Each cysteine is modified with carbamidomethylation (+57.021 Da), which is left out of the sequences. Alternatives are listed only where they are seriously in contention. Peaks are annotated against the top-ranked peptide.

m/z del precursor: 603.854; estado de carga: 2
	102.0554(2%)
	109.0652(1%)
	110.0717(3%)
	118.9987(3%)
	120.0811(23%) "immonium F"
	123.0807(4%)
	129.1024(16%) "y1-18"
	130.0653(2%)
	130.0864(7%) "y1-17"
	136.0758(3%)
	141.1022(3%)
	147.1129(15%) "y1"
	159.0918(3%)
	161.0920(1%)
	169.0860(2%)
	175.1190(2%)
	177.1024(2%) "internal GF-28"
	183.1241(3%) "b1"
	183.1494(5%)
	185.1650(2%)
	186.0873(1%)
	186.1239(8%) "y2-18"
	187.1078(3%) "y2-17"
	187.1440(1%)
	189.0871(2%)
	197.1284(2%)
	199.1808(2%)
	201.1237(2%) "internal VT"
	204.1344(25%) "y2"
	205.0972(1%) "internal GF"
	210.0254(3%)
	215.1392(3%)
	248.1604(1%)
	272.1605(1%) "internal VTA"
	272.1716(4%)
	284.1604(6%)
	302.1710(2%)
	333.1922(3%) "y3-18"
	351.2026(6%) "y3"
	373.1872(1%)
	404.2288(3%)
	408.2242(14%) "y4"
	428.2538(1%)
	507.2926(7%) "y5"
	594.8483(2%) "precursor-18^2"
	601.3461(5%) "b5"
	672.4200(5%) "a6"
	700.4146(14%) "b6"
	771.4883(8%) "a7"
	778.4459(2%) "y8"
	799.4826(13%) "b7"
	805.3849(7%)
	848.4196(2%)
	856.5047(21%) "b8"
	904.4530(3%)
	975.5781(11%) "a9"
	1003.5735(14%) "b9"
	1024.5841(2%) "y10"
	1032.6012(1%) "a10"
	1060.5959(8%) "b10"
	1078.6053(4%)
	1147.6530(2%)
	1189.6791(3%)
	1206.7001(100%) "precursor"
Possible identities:
1) (+26)-RFVTAVVGFGK (confidence 85%)
Monoisotopic mass: 1205.6921 Da; Intensity explained: 79%; Measured neutral mass: 1205.693 Da; Residues whose order the peaks leave open: F2-V3, T4-A5

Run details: Source organism: Nicotiana benthamiana. Experimental condition: material: leaf; extract: streptavidin-enriched biotinylated proteins; treatment: biotin labelling; method: Q Exactive HF, top7; pooled peak list. The sample was digested using trypsin. The peak lists were processed by MaxQuant, which moves fragments of known charge to their 1+ m/z.